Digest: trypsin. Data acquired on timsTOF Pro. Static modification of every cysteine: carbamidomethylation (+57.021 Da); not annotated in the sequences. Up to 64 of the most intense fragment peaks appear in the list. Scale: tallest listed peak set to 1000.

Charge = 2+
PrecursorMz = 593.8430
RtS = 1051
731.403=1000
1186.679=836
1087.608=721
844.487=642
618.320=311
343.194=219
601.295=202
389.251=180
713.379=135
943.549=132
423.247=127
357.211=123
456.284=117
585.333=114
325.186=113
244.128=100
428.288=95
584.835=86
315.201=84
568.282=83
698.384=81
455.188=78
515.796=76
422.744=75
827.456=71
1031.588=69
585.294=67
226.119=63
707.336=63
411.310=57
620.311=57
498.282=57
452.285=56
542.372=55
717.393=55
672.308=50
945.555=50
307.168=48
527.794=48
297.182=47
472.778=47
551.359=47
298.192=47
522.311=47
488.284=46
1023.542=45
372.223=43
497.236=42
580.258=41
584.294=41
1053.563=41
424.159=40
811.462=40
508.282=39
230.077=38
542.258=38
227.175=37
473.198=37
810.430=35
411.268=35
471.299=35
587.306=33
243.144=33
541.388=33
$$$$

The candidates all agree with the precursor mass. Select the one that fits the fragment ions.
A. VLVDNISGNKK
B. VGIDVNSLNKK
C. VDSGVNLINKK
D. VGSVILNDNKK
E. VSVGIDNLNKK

VGSVILNDNKK, choice D.

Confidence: 0.99
Peak annotations: 226.119 b3-H2O, 227.175 int(IL), 230.077 int(ND), 243.144 int(NK), 244.128 b3, 315.201 a4, 325.186 b4-H2O, 343.194 b4, 357.211 int(GSVI), 372.223 y3-NH3, 389.251 y3, 422.744 y7++, 428.288 a5, 456.284 b5, 515.796 y9++, 551.359 b6-H2O, 584.835 parent-H2O++, 585.333 parent-NH3++, 601.295 y5-NH3, 618.320 y5, 731.403 y6, 827.456 y7-NH3, 844.487 y7, 943.549 y8, 1023.542 b10-NH3, 1087.608 y10, 1186.679 parent